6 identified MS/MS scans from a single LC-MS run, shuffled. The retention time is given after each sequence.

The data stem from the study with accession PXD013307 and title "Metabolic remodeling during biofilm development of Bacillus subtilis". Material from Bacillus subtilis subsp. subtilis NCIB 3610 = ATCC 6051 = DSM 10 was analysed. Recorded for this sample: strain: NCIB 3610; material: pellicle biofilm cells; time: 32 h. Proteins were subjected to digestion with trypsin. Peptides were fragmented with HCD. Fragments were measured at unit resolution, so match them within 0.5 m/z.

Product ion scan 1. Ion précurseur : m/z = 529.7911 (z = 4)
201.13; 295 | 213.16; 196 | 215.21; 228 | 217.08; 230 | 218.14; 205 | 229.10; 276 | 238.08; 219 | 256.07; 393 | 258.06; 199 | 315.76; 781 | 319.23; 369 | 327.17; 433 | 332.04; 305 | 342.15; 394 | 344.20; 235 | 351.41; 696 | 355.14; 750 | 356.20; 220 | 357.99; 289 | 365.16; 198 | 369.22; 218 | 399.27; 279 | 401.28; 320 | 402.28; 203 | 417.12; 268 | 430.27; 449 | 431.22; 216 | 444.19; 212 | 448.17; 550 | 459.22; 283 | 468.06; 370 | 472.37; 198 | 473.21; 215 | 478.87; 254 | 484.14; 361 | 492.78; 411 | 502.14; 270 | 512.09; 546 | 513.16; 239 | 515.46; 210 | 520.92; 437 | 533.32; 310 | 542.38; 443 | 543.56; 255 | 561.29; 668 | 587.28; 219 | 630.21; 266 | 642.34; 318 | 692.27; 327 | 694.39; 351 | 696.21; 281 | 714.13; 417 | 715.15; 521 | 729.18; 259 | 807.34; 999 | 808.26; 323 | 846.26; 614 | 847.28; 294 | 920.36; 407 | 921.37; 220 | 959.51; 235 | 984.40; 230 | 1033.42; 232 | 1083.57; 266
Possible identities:
1. FKQEPVPSAVILDMLETAK (almost certain)
Explained peaks:
201.13; 295 unknown | 213.16; 196 unknown | 215.21; 228 unknown | 217.08; 230 unknown | 218.14; 205 y2 | 229.10; 276 unknown | 238.08; 219 unknown | 256.07; 393 unknown | 258.06; 199 b2-H2O | 315.76; 781 b5^2 | 319.23; 369 y3 | 327.17; 433 unknown | 332.04; 305 unknown | 342.15; 394 unknown | 344.20; 235 unknown | 351.41; 696 unknown | 355.14; 750 unknown | 356.20; 220 unknown | 357.99; 289 unknown | 365.16; 198 b6^2 | 369.22; 218 unknown | 399.27; 279 unknown | 401.28; 320 unknown | 402.28; 203 unknown | 417.12; 268 unknown | 430.27; 449 unknown | 431.22; 216 unknown | 444.19; 212 unknown | 448.17; 550 y4 | 459.22; 283 unknown | 468.06; 370 unknown | 472.37; 198 unknown | 473.21; 215 unknown | 478.87; 254 unknown | 484.14; 361 unknown | 492.78; 411 b9^2 | 502.14; 270 unknown | 512.09; 546 unknown | 513.16; 239 unknown | 515.46; 210 unknown | 520.92; 437 unknown | 533.32; 310 b4 or b10-H2O^2 | 542.38; 443 b10^2 | 543.56; 255 unknown | 561.29; 668 y5 | 587.28; 219 unknown | 630.21; 266 b5 | 642.34; 318 unknown | 692.27; 327 y6 | 694.39; 351 y13^2 | 696.21; 281 unknown | 714.13; 417 unknown | 715.15; 521 unknown | 729.18; 259 unknown | 807.34; 999 y7 | 808.26; 323 y7 M+1 | 846.26; 614 unknown | 847.28; 294 unknown | 920.36; 407 y8 | 921.37; 220 y8 M+1 | 959.51; 235 unknown | 984.40; 230 b9 | 1033.42; 232 y9 | 1083.57; 266 b10
Retention time: 61.0 min

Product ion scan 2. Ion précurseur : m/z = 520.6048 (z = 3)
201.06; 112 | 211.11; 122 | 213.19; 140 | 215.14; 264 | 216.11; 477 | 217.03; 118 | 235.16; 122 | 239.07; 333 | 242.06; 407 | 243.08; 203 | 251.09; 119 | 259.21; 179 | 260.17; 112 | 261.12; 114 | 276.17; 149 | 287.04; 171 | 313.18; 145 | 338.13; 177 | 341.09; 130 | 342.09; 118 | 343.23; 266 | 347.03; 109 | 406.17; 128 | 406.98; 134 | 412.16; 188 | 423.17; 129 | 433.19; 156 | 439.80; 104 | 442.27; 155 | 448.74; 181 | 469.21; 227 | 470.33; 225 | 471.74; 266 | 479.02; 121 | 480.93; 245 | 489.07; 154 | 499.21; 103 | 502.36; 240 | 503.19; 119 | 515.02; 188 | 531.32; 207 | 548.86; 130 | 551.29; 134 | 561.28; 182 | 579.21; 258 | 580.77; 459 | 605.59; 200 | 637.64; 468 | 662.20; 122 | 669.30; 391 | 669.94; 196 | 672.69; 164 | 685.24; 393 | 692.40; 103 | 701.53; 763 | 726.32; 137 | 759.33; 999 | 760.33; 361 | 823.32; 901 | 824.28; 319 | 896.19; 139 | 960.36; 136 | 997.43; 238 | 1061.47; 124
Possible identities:
1. SAGALVTHPFGSIM(+15.99)R (almost certain)
Explained peaks:
201.06; 112 unknown | 211.11; 122 unknown | 213.19; 140 unknown | 215.14; 264 unknown | 216.11; 477 b3 | 217.03; 118 unknown | 235.16; 122 unknown | 239.07; 333 unknown | 242.06; 407 unknown | 243.08; 203 unknown | 251.09; 119 unknown | 259.21; 179 unknown | 260.17; 112 unknown | 261.12; 114 unknown | 276.17; 149 unknown | 287.04; 171 b4 | 313.18; 145 unknown | 338.13; 177 unknown | 341.09; 130 unknown | 342.09; 118 unknown | 343.23; 266 unknown | 347.03; 109 unknown | 406.17; 128 unknown | 406.98; 134 unknown | 412.16; 188 y7^2 | 423.17; 129 unknown | 433.19; 156 unknown | 439.80; 104 unknown | 442.27; 155 unknown | 448.74; 181 unknown | 469.21; 227 unknown | 470.33; 225 unknown | 471.74; 266 unknown | 479.02; 121 unknown | 480.93; 245 y8^2 | 489.07; 154 unknown | 499.21; 103 b6 | 502.36; 240 unknown | 503.19; 119 unknown | 515.02; 188 unknown | 531.32; 207 y9^2 | 548.86; 130 unknown | 551.29; 134 unknown | 561.28; 182 y5-H2O | 579.21; 258 y5 | 580.77; 459 y10^2 | 605.59; 200 unknown | 637.64; 468 y11^2 | 662.20; 122 unknown | 669.30; 391 unknown | 669.94; 196 unknown | 672.69; 164 y12^2 | 685.24; 393 unknown | 692.40; 103 unknown | 701.53; 763 y13^2 | 726.32; 137 y6 | 759.33; 999 unknown | 760.33; 361 unknown | 823.32; 901 y7 | 824.28; 319 y7 M+1 | 896.19; 139 unknown | 960.36; 136 y8 | 997.43; 238 unknown | 1061.47; 124 y9
Retention time: 35.8 min

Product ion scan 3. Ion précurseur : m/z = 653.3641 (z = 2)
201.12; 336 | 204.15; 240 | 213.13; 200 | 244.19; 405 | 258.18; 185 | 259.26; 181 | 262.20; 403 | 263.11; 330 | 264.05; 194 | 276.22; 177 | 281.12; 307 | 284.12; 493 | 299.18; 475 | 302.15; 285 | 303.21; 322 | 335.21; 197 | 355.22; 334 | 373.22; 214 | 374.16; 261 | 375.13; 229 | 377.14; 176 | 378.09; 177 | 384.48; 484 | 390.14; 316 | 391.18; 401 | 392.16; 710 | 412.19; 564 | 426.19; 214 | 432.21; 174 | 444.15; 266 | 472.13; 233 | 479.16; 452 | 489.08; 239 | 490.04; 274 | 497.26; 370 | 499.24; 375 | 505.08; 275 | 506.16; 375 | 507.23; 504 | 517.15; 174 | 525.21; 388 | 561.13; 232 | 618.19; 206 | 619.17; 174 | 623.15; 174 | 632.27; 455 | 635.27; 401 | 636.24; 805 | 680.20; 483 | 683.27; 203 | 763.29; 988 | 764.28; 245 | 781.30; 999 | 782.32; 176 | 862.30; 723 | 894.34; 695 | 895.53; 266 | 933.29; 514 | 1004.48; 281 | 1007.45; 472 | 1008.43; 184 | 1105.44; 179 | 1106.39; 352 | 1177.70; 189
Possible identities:
1. KAVIITGGSSGMGK (almost certain)
Explained peaks:
201.12; 336 unknown | 204.15; 240 y2 | 213.13; 200 unknown | 244.19; 405 unknown | 258.18; 185 unknown | 259.26; 181 unknown | 262.20; 403 unknown | 263.11; 330 unknown | 264.05; 194 unknown | 276.22; 177 unknown | 281.12; 307 b3-H2O | 284.12; 493 unknown | 299.18; 475 b3 | 302.15; 285 unknown | 303.21; 322 unknown | 335.21; 197 y3 | 355.22; 334 unknown | 373.22; 214 unknown | 374.16; 261 y4-H2O | 375.13; 229 unknown | 377.14; 176 unknown | 378.09; 177 unknown | 384.48; 484 unknown | 390.14; 316 unknown | 391.18; 401 y9^2 | 392.16; 710 y4 | 412.19; 564 b4 | 426.19; 214 unknown | 432.21; 174 unknown | 444.15; 266 unknown | 472.13; 233 unknown | 479.16; 452 y5 | 489.08; 239 unknown | 490.04; 274 unknown | 497.26; 370 a5 | 499.24; 375 unknown | 505.08; 275 unknown | 506.16; 375 unknown | 507.23; 504 b5-H2O | 517.15; 174 unknown | 525.21; 388 b5 | 561.13; 232 unknown | 618.19; 206 unknown | 619.17; 174 unknown | 623.15; 174 y7 | 632.27; 455 unknown | 635.27; 401 unknown | 636.24; 805 unknown | 680.20; 483 y8 | 683.27; 203 b7 | 763.29; 988 unknown | 764.28; 245 unknown | 781.30; 999 y9 | 782.32; 176 y9 M+1 | 862.30; 723 unknown | 894.34; 695 y10 | 895.53; 266 y10 M+1 | 933.29; 514 unknown | 1004.48; 281 unknown | 1007.45; 472 y11 | 1008.43; 184 y11 M+1 | 1105.44; 179 unknown | 1106.39; 352 y12 | 1177.70; 189 unknown
Retention time: 23.5 min

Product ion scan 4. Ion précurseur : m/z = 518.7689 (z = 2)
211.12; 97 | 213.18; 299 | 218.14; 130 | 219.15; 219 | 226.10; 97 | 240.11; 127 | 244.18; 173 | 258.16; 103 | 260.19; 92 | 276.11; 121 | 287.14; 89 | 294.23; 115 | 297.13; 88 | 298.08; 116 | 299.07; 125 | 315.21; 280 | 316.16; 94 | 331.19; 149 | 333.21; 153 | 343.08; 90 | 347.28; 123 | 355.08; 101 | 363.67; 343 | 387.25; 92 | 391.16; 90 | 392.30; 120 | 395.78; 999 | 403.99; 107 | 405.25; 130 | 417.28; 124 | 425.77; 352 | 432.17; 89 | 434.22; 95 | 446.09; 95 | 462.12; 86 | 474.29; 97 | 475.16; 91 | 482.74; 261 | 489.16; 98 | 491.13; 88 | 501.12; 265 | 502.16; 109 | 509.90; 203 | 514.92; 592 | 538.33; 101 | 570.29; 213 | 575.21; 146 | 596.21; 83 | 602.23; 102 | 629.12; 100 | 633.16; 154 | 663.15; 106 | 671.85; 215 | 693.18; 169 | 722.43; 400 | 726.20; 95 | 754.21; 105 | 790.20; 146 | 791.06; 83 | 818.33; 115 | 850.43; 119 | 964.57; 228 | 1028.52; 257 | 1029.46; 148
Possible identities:
1. GEKFEDLAK (almost certain)
Explained peaks:
211.12; 97 unknown | 213.18; 299 unknown | 218.14; 130 y2 | 219.15; 219 unknown | 226.10; 97 unknown | 240.11; 127 unknown | 244.18; 173 unknown | 258.16; 103 unknown | 260.19; 92 unknown | 276.11; 121 unknown | 287.14; 89 a3 | 294.23; 115 unknown | 297.13; 88 b3-H2O | 298.08; 116 b3-NH3 | 299.07; 125 unknown | 315.21; 280 b3 | 316.16; 94 unknown | 331.19; 149 y3 | 333.21; 153 unknown | 343.08; 90 unknown | 347.28; 123 unknown | 355.08; 101 unknown | 363.67; 343 unknown | 387.25; 92 unknown | 391.16; 90 unknown | 392.30; 120 unknown | 395.78; 999 unknown | 403.99; 107 unknown | 405.25; 130 unknown | 417.28; 124 unknown | 425.77; 352 y7^2 | 432.17; 89 unknown | 434.22; 95 unknown | 446.09; 95 unknown | 462.12; 86 b4 | 474.29; 97 unknown | 475.16; 91 unknown | 482.74; 261 unknown | 489.16; 98 unknown | 491.13; 88 unknown | 501.12; 265 unknown | 502.16; 109 unknown | 509.90; 203 prec-H2O^2 | 514.92; 592 unknown | 538.33; 101 unknown | 570.29; 213 unknown | 575.21; 146 y5 | 596.21; 83 unknown | 602.23; 102 unknown | 629.12; 100 unknown | 633.16; 154 unknown | 663.15; 106 unknown | 671.85; 215 unknown | 693.18; 169 unknown | 722.43; 400 y6 | 726.20; 95 unknown | 754.21; 105 unknown | 790.20; 146 unknown | 791.06; 83 unknown | 818.33; 115 unknown | 850.43; 119 y7 | 964.57; 228 unknown | 1028.52; 257 unknown | 1029.46; 148 unknown
Retention time: 23.4 min

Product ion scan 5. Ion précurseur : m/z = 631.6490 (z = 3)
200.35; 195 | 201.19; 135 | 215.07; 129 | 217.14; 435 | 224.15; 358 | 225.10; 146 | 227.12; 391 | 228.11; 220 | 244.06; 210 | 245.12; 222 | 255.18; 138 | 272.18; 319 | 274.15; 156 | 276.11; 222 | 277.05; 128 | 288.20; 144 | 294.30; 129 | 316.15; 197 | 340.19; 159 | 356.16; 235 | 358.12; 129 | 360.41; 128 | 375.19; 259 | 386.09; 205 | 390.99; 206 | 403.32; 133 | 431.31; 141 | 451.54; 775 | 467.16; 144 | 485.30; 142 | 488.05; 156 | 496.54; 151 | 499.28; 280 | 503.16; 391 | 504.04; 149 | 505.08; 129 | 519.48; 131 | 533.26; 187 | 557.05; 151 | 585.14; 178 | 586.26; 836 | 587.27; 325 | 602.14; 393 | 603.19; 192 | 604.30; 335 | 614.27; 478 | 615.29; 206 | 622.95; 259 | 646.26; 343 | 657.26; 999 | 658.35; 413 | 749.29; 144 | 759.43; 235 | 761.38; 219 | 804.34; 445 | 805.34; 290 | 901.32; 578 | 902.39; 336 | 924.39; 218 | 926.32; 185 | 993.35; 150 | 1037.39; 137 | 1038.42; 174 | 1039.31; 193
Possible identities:
1. NIQM(+15.99)VFQDPFASLNPR (almost certain)
Explained peaks:
200.35; 195 unknown | 201.19; 135 unknown | 215.07; 129 unknown | 217.14; 435 unknown | 224.15; 358 unknown | 225.10; 146 unknown | 227.12; 391 unknown | 228.11; 220 unknown | 244.06; 210 unknown | 245.12; 222 unknown | 255.18; 138 unknown | 272.18; 319 y2 | 274.15; 156 unknown | 276.11; 222 unknown | 277.05; 128 unknown | 288.20; 144 unknown | 294.30; 129 unknown | 316.15; 197 unknown | 340.19; 159 unknown | 356.16; 235 b3 | 358.12; 129 unknown | 360.41; 128 unknown | 375.19; 259 unknown | 386.09; 205 y3 | 390.99; 206 unknown | 403.32; 133 unknown | 431.31; 141 unknown | 451.54; 775 y8^2 | 467.16; 144 unknown | 485.30; 142 unknown | 488.05; 156 unknown | 496.54; 151 unknown | 499.28; 280 y4 | 503.16; 391 b4 | 504.04; 149 b4 M+1 | 505.08; 129 unknown | 519.48; 131 unknown | 533.26; 187 unknown | 557.05; 151 unknown | 585.14; 178 unknown | 586.26; 836 y5 | 587.27; 325 y5 M+1 | 602.14; 393 b5 | 603.19; 192 b5 M+1 | 604.30; 335 unknown | 614.27; 478 unknown | 615.29; 206 unknown | 622.95; 259 unknown | 646.26; 343 y11^2 | 657.26; 999 y6 | 658.35; 413 y6 M+1 | 749.29; 144 b6 | 759.43; 235 unknown | 761.38; 219 unknown | 804.34; 445 y7 | 805.34; 290 y7 M+1 | 901.32; 578 y8 | 902.39; 336 y8 M+1 | 924.39; 218 unknown | 926.32; 185 unknown | 993.35; 150 unknown | 1037.39; 137 unknown | 1038.42; 174 unknown | 1039.31; 193 unknown
Retention time: 56.6 min

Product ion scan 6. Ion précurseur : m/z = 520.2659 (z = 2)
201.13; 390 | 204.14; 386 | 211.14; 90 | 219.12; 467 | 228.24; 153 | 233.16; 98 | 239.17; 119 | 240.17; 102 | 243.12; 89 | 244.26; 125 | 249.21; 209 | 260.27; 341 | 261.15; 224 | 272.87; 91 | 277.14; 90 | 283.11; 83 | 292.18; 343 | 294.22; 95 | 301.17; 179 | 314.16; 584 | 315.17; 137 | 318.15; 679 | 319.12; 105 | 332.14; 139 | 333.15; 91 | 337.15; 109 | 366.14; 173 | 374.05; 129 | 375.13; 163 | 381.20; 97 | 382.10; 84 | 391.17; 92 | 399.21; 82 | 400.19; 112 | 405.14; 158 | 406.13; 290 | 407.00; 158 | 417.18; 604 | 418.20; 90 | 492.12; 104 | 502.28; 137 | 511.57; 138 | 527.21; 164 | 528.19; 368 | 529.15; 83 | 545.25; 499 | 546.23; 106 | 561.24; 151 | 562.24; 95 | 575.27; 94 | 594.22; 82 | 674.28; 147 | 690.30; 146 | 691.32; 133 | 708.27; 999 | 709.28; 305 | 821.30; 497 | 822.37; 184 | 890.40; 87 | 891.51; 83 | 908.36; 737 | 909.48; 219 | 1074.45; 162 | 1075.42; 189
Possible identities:
1. MSLYQVNGK (almost certain)
Explained peaks:
201.13; 390 unknown | 204.14; 386 y2 | 211.14; 90 unknown | 219.12; 467 b2 | 228.24; 153 unknown | 233.16; 98 unknown | 239.17; 119 unknown | 240.17; 102 unknown | 243.12; 89 unknown | 244.26; 125 unknown | 249.21; 209 unknown | 260.27; 341 unknown | 261.15; 224 unknown | 272.87; 91 unknown | 277.14; 90 unknown | 283.11; 83 unknown | 292.18; 343 unknown | 294.22; 95 unknown | 301.17; 179 unknown | 314.16; 584 b3-H2O | 315.17; 137 unknown | 318.15; 679 y3 | 319.12; 105 unknown | 332.14; 139 b3 | 333.15; 91 unknown | 337.15; 109 unknown | 366.14; 173 unknown | 374.05; 129 unknown | 375.13; 163 unknown | 381.20; 97 unknown | 382.10; 84 unknown | 391.17; 92 unknown | 399.21; 82 unknown | 400.19; 112 y4-NH3 | 405.14; 158 unknown | 406.13; 290 unknown | 407.00; 158 unknown | 417.18; 604 y4 | 418.20; 90 y4 M+1 | 492.12; 104 unknown | 502.28; 137 unknown | 511.57; 138 unknown | 527.21; 164 unknown | 528.19; 368 y5-NH3 | 529.15; 83 y5-NH3 M+1 | 545.25; 499 y5 | 546.23; 106 y5 M+1 | 561.24; 151 unknown | 562.24; 95 unknown | 575.27; 94 unknown | 594.22; 82 unknown | 674.28; 147 unknown | 690.30; 146 unknown | 691.32; 133 unknown | 708.27; 999 y6 | 709.28; 305 y6 M+1 | 821.30; 497 y7 | 822.37; 184 y7 M+1 | 890.40; 87 y8-H2O | 891.51; 83 unknown | 908.36; 737 y8 | 909.48; 219 y8 M+1 | 1074.45; 162 unknown | 1075.42; 189 unknown
Retention time: 29.5 min